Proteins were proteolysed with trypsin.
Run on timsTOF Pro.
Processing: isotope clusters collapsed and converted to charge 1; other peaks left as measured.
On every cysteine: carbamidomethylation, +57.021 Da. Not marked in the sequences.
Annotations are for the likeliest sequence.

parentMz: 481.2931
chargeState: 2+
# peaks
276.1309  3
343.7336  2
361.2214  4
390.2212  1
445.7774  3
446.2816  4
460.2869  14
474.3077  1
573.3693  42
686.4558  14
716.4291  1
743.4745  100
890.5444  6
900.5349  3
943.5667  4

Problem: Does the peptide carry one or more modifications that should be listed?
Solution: Yes, the following: hydroxyisobutyrylation on K6.

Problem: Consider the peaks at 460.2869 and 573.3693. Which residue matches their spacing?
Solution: The peaks are 113.0824 apart, matching leucine or isoleucine (L/I) with residue mass 113.0841.

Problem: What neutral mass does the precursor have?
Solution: (m/z − 1.00728) × 2 = 960.572 Da.

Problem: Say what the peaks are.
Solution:
b(3) 276.1309
y(5)++ 343.7336
y(7)++ 445.7774
y(3) 460.2869
y(4) 573.3693
y(5) 686.4558
b(6) 716.4291
y(6) 743.4745
y(7) 890.5444

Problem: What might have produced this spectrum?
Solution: AFGLLK[hydroxyisobutyryl]AR, probability 90%

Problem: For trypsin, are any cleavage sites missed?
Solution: None.